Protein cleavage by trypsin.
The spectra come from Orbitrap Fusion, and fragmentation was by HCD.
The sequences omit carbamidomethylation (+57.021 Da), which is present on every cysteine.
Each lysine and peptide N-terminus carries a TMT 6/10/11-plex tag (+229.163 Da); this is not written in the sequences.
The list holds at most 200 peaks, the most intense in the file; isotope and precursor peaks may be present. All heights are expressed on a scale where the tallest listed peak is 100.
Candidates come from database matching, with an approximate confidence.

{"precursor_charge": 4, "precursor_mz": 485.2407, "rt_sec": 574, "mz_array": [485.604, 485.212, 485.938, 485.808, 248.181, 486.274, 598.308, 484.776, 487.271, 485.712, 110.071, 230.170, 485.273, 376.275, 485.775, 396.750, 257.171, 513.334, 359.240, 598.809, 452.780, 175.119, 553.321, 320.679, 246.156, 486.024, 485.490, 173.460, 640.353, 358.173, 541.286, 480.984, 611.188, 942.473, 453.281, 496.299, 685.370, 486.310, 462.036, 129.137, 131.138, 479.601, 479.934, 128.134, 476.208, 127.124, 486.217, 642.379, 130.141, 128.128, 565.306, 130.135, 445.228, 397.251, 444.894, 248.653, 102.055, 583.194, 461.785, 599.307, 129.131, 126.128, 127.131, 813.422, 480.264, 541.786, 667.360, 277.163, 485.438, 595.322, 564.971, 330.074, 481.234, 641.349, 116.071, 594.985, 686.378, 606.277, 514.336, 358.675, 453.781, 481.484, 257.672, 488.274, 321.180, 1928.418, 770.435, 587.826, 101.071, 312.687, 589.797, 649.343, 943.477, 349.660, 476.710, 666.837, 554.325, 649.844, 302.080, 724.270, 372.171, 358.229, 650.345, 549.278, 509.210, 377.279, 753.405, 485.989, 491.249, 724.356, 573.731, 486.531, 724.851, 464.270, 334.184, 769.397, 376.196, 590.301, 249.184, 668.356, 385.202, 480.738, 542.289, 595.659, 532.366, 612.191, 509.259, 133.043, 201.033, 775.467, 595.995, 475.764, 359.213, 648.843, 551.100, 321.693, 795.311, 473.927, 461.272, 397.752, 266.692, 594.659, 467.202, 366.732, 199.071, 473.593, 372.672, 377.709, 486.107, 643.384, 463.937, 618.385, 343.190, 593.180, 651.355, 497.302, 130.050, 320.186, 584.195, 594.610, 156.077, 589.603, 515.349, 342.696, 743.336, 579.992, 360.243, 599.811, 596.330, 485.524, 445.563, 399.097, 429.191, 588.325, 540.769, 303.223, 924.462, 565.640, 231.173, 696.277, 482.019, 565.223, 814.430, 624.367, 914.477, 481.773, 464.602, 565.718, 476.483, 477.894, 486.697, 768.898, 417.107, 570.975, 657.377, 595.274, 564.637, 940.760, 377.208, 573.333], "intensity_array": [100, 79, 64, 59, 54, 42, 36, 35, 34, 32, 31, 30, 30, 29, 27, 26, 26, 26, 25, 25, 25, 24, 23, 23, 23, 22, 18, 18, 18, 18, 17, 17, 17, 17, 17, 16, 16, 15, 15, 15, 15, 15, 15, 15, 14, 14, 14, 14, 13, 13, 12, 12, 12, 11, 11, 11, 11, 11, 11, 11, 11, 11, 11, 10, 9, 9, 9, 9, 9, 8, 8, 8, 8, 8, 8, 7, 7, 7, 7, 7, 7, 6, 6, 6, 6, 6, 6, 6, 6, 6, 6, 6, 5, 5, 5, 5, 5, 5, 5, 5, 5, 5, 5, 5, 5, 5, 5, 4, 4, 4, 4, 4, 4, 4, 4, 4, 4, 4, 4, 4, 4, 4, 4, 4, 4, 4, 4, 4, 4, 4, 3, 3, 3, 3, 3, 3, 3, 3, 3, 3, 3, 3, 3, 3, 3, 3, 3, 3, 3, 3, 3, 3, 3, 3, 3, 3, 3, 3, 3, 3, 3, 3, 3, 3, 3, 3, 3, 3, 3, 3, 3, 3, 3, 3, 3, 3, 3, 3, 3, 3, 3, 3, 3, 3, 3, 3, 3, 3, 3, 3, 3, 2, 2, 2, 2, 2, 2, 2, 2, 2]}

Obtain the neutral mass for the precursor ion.
Using (m/z − 1.00728) × 4, the mass is 1936.934 Da.

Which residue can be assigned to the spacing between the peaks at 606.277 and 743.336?
The gap comes to 137.059. The residue that fits is histidine (H), residue mass 137.059.

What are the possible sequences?
CTDHNCEPYKR
Certainty: 99%
Next best: none

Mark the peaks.
y1+	175.119
y2++	266.692
y4++	396.750
y5++	461.272
y6++	541.286
y7++	598.308
y8++	666.837
y8+++	444.894
y9++	724.356
b2+	491.249
b3+	606.277
b4+	743.336
b4++	372.171
b5++	429.191
b6++	509.210
b7++	573.731
y2-NH3+	515.349
y4-NH3+	775.467
y7-NH3++	589.797
p-H2O++++	480.738
p-NH3++++	480.984
internal-PYK	618.385
immonium E	102.055
immonium H	110.071
immonium C(cam)	133.043
tag ion	230.170
reporter	126.128
reporter	127.124
reporter	127.131
reporter	128.128
reporter	128.134
reporter	129.131
reporter	129.137
reporter	130.135
reporter	130.141
reporter	131.138
tag ion isotope	231.173
b4++ isotope	372.672
y4++ isotope	397.251
y4++ 2nd isotope	397.752
y8+++ isotope	445.228
y8+++ 2nd isotope	445.563
p-NH3++++ isotope	481.234
p-NH3++++ 2nd isotope	481.484
y6++ isotope	541.786
y6++ 2nd isotope	542.289
y7-NH3++ isotope	590.301
y7++ isotope	598.809
y7++ 2nd isotope	599.307
y7++ 3rd isotope	599.811
y9++ isotope	724.851
Another precursor seems to contribute: QEPTQEHK, charge 3, m/z 485.61; its peaks: y1+ 376.275, b2+ 487.271, y2+ 513.334, y3+ 642.379, b4+ 685.370, y4+ 770.435, b6+ 942.473